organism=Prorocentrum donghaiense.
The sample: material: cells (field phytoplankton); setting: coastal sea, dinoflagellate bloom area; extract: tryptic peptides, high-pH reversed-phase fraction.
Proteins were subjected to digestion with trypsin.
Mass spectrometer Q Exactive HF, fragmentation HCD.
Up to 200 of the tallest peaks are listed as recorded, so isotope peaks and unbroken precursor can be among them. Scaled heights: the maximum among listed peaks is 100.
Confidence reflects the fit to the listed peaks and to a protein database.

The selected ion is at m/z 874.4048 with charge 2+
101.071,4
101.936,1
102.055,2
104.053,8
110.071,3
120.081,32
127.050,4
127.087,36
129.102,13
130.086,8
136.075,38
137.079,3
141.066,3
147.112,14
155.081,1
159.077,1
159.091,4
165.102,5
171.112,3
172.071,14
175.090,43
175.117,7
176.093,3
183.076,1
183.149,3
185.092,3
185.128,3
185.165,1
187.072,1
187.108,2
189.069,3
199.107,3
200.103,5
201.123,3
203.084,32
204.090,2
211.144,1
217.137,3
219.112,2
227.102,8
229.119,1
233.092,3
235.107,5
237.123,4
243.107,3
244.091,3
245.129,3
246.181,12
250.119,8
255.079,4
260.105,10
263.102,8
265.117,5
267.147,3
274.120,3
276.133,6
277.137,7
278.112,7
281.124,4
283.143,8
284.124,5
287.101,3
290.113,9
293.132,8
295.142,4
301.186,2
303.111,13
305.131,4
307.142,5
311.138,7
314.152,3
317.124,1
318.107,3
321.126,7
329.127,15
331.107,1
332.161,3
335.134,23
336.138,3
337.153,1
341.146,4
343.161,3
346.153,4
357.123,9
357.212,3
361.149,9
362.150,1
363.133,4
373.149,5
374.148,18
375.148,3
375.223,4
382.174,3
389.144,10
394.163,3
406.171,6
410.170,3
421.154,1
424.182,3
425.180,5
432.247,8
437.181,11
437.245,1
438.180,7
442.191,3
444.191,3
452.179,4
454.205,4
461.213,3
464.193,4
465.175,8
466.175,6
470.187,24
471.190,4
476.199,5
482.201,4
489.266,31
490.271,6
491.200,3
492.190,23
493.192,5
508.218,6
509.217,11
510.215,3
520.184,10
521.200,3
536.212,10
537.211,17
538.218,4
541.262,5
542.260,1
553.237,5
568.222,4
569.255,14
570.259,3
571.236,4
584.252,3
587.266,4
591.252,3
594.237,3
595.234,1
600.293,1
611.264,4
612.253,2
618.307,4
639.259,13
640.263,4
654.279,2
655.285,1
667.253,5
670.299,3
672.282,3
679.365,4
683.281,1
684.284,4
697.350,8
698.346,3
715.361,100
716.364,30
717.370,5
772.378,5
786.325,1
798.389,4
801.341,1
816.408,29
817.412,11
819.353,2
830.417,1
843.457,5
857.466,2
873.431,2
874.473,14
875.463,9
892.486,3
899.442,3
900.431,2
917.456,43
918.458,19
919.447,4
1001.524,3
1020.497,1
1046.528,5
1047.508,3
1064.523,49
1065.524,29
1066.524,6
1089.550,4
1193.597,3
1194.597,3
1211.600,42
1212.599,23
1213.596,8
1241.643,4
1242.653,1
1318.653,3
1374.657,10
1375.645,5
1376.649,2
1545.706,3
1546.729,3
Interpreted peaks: y1 = 147.112; y2 = 246.181; y3 = 375.223; y4 = 432.247; y5 = 489.266; y6 = 618.307; y7 = 715.361; y8 = 816.408; y9 = 917.456; y10 = 1064.523; y11 = 1211.600; y12 = 1374.657; y14 = 1545.706; b2 = 203.084; b3 = 260.105; b4 = 374.148; b5 = 537.211; b6 = 684.284; y1-H2O = 129.102; y1-NH3 = 130.086; y3-H2O = 357.212; y6-H2O = 600.293; y7-H2O = 697.350; y9-H2O = 899.442; y9-NH3 = 900.431; b4-NH3 = 357.123; b5-NH3 = 520.184; b6-NH3 = 667.253; a2 = 175.090; a4 = 346.153; a5 = 509.217; internal EG-CO = 159.077; internal TP-CO = 171.112; internal GN = 172.071; internal EG = 187.072; internal MG = 189.069; internal TP = 199.107; internal EV-CO = 201.123; internal PE = 227.102; internal EV = 229.119; internal EGG = 244.091; internal NY-CO = 250.119; internal FF-CO = 267.147; internal NY = 278.112; internal YF-CO = 283.143; internal PEG = 284.124; internal FF = 295.142; internal MGN = 303.111; internal YF = 311.138; internal GNY = 335.134; internal PEGG = 341.146; internal GGEV = 343.161; internal NYF = 425.180; internal MGNY = 466.175; internal PEGGE = 470.187; internal GNYF = 482.201; internal PEGGEV = 569.255; immonium E = 102.055; immonium M = 104.053; immonium F = 120.081; immonium Y = 136.075; immonium Y iso1 = 137.079; a2 iso1 = 176.093; b2 iso1 = 204.090; internal GNY iso1 = 336.138; b4 iso1 = 375.148; internal PEGGE iso1 = 471.190; y5 iso1 = 490.271; b5 iso1 = 538.218; internal PEGGEV iso1 = 570.259; y7 iso1 = 716.364; y7 iso2 = 717.370; y8 iso1 = 817.412; y9 iso1 = 918.458; y10 iso1 = 1065.524; y10 iso2 = 1066.524; y11 iso1 = 1212.599; y11 iso2 = 1213.596
Sequences that fit:
1. AMGNYFFTTPEGGEVK, confident
Elemental formula: C79H114N18O25S; Theoretical neutral mass: 1746.7923 Da; Mass error: +1.6 ppm; Share of listed intensity explained: 64%; Backbone bonds with an ion: 14 of 15; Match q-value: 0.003; Measured neutral mass: 1746.795 Da